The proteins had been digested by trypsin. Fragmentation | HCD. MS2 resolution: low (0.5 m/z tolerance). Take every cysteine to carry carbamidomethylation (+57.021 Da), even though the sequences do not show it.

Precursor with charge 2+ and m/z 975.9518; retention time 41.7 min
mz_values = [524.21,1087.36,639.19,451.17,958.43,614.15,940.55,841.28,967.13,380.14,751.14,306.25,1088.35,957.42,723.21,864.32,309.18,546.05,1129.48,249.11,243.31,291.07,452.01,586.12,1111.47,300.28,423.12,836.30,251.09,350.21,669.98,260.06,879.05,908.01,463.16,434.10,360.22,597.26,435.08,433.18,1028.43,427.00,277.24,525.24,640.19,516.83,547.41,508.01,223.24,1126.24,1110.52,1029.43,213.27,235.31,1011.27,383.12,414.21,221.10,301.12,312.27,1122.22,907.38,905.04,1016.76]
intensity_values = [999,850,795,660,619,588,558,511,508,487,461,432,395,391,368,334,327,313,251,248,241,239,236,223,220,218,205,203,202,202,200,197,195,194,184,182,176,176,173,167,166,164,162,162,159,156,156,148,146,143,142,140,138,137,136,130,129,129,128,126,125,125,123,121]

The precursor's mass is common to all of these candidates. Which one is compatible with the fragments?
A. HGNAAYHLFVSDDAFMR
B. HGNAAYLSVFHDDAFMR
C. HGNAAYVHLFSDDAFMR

Pick A, HGNAAYHLFVSDDAFMR.

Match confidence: 99%
Ion assignments: y4 (524.21), y9 (1087.36), y5 (639.19), b5 (451.17), b6 (614.15), y8 (940.55), y7 (841.28), precursor-18(2+) (967.13), b4 (380.14), b7 or y12(2+) (751.14), y2 (306.25), y9 M+1 (1088.35), b8 (864.32), b3 (309.18), b3-18 (291.07), b5 M+1 (452.01), a6 (586.12), a5 (423.12), y15(2+) (879.05), b5-17 (434.10), b6-17 (597.26), b5-18 (433.18), y4 M+1 (525.24), y5 M+1 (640.19), b10 (1110.52), b9 (1011.27), y16(2+) (907.38)